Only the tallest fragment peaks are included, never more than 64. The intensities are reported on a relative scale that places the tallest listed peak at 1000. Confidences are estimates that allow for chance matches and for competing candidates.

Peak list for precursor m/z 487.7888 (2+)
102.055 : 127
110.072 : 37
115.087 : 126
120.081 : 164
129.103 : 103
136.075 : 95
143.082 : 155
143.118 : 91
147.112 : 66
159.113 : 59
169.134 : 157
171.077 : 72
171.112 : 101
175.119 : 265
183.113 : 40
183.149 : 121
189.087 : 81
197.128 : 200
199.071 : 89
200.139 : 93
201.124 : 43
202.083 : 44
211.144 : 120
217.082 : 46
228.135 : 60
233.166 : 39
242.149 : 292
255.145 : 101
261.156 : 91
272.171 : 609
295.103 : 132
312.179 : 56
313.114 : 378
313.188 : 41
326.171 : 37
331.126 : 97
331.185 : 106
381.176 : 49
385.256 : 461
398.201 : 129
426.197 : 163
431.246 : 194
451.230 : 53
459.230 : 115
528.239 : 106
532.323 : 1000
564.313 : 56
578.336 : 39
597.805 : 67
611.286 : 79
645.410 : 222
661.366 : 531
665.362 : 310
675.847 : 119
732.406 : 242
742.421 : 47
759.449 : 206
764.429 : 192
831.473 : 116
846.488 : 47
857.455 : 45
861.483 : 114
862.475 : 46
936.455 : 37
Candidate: LPVSFGAGVK
Posterior probability: 90%
Elemental formula: C46H75N11O12
Intensity explained: 15%
Observed mass: 973.563 Da
Peak annotations:
  147.112 y1
  578.336 y6
  665.362 y7
  764.429 y8
  861.483 y9
  431.246 y9++
  211.144 b2
  129.103 y1-H2O
  183.149 a2
  120.081 immonium F
Likely also present: AAVAPLFER (2+), giving b2 143.082, y1 175.119, b3 242.149, b4 313.188, y3 451.230, y4 564.313, y5 661.366, y6 732.406, y7 831.473

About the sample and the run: Peptides were generated by digestion with trypsin. Instrument used: Orbitrap Exploris 480. Fragmentation used: HCD.